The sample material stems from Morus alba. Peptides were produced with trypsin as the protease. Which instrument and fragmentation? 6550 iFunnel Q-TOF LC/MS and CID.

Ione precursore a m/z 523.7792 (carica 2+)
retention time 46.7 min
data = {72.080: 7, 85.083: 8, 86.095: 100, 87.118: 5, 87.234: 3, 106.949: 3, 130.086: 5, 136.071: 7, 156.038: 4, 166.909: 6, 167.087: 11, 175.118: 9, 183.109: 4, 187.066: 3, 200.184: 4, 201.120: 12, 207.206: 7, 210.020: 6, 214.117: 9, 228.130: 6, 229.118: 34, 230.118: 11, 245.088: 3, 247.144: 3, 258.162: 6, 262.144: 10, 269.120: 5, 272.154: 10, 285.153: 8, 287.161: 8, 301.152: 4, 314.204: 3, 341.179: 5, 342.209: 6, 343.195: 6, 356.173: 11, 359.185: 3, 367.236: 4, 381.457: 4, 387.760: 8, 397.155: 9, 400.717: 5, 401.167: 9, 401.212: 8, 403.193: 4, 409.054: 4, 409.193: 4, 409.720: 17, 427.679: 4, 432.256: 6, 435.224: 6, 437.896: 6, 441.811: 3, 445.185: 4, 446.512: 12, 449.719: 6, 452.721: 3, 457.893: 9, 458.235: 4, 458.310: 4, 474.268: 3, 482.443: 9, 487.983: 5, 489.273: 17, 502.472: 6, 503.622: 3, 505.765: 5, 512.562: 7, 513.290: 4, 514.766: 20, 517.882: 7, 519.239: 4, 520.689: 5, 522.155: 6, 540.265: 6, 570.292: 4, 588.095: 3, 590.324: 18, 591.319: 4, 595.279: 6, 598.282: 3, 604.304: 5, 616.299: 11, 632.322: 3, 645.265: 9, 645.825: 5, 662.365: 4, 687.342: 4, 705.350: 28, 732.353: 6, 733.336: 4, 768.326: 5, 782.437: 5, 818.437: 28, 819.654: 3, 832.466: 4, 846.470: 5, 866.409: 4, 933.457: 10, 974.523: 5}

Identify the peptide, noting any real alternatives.
LDLDTGGLSR
ID confidence: 99%
Next best: none

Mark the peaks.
{"86.095": "imm(L/I)", "175.118": "y1", "201.120": "a2", "229.118": "b2", "314.204": "a3", "342.209": "b3", "400.717": "y8-H2O^2+", "401.212": "y8-NH3^2+", "409.720": "y8^2+", "432.256": "y4", "458.235": "y9-H2O^2+", "489.273": "y5", "514.766": "prec-H2O^2+", "540.265": "b5-H2O", "590.324": "y6", "687.342": "y7-H2O", "705.350": "y7", "818.437": "y8", "933.457": "y9"}